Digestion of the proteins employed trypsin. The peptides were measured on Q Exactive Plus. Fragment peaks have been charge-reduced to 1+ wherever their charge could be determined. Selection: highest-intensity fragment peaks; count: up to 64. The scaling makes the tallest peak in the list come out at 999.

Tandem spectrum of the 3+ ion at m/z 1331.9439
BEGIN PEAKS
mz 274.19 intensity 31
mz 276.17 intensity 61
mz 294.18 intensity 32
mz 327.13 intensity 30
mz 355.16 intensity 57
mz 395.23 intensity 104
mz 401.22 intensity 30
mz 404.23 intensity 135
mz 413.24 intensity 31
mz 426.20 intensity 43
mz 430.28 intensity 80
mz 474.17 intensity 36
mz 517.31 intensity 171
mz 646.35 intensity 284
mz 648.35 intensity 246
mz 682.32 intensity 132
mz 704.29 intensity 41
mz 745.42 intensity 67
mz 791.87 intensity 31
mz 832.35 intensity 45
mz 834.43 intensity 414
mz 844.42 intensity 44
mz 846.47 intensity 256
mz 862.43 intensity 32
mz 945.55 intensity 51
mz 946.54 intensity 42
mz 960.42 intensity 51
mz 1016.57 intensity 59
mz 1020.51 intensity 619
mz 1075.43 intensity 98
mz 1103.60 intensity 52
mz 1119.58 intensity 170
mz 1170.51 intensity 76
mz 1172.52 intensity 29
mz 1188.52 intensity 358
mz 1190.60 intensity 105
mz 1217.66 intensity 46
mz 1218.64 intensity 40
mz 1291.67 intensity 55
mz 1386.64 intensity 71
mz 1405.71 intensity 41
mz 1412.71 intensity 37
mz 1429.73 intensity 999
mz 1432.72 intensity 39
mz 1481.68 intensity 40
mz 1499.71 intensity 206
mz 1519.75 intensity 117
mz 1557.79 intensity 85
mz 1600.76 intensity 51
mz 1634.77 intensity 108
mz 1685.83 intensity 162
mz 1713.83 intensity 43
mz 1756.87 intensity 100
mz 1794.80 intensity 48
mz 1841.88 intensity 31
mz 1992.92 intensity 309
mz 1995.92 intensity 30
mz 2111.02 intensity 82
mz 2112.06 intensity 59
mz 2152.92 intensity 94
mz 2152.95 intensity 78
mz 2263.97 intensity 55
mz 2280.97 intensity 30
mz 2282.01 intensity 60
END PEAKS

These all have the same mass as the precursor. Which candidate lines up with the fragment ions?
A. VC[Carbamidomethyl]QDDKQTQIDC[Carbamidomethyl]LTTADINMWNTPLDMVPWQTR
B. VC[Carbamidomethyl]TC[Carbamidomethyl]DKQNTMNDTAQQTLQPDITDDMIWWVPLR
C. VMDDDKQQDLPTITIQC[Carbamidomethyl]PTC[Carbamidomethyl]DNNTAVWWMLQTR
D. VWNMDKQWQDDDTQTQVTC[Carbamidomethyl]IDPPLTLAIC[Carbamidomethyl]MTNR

The answer is VMDDDKQQDLPTITIQC[Carbamidomethyl]PTC[Carbamidomethyl]DNNTAVWWMLQTR, option C. How many b and y ions does each candidate match? 3 for A, 1 for B, 26 for C and 1 for D.

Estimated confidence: secure
Ions assigned:
mz,ion
276.17,y2
404.23,y3
413.24,int PTIT
474.17,int PTC[Carbamidomethyl]D
517.31,y4
648.35,y5
704.29,b6
791.87,b14-H2O^2+
832.35,b7
834.43,y6
960.42,b8
1020.51,y7
1075.43,b9
1119.58,y8
1170.51,b10-H2O
1188.52,b10
1190.60,y9
1291.67,y10
1386.64,b12
1405.71,y11
1481.68,b13-H2O
1499.71,b13
1519.75,y12
1600.76,b14
1634.77,y13
1685.83,a15
1713.83,b15
1794.80,y14
1841.88,b16
1992.92,y16
2152.95,y17
2263.97,y18-NH3
2280.97,y18